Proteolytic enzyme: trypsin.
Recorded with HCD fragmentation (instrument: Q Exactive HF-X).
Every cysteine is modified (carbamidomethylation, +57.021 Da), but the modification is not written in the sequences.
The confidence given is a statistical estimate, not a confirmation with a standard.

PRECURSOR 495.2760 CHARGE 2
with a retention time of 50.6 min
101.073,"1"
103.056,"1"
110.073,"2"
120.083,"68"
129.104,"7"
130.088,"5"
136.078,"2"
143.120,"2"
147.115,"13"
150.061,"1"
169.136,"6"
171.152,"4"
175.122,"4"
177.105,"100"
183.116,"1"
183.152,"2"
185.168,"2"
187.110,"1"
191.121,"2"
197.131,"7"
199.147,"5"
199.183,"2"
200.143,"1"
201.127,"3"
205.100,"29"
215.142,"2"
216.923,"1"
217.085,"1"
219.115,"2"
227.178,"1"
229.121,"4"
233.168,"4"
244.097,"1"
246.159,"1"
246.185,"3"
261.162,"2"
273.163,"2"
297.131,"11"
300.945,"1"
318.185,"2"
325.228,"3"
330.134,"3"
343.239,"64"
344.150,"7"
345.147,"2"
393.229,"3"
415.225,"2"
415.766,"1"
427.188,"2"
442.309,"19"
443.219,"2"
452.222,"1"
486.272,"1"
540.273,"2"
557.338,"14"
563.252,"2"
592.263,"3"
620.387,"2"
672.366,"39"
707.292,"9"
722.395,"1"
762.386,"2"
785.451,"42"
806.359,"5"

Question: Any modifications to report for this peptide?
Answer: None.

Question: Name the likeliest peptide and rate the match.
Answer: GFLDDVPVK
Probability: 0.99
Other contenders: none

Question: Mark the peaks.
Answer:
mz,ion
147.115,y1
246.185,y2
343.239,y3
442.309,y4
557.338,y5
672.366,y6
785.451,y7
393.229,y7(2+)
205.100,b2
318.185,b3
129.104,y1-H2O
130.088,y1-NH3
325.228,y3-H2O
177.105,a2
486.272,prec-H2O(2+)
169.136,int(VP-CO)
197.131,int(VP)
201.127,int(LD-CO)
229.121,int(LD)
233.168,int(FL-CO)
261.162,int(FL)
330.134,int(DDV)
344.150,int(LDD)
427.188,int(DDVP)
443.219,int(LDDV)
120.083,imm(F)